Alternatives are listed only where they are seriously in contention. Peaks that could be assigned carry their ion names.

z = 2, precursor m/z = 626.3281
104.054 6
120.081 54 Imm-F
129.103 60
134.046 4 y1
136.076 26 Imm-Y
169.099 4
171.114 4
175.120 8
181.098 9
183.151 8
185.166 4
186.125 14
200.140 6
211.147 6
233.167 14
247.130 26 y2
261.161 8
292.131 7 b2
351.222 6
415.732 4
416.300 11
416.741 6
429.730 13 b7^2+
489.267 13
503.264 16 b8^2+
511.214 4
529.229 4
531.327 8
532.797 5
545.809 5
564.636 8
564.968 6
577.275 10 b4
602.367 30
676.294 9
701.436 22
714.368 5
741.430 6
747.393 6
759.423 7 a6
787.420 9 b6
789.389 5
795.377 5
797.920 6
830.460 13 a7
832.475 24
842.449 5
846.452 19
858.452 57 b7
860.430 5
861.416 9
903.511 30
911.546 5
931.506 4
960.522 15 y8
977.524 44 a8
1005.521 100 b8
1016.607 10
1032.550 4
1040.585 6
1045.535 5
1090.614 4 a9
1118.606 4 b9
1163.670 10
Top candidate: YQERPLAFLD (prob. 0.99)
Modifications: none
Formula: C58H86N14O17
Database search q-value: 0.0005
Protein match: Carbon monoxide dehydrogenase (DEACI_1305, A0A8S0WZ83)
Protein positions: 177-186
Precursor neutral mass: 1250.642 Da

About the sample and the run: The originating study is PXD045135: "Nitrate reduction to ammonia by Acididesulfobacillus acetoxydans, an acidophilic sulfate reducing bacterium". The sample originates from Acididesulfobacillus acetoxydans. The sample: strain: DSM 29876; material: cells; medium: anoxic basal medium with glycerol and yeast extract; time: mid-exponential phase; treatment: nitrate as electron acceptor (20 mM nitrate). Proteins were cut into peptides with trypsin. MS/MS on Orbitrap Exploris 480, fragmentation by HCD.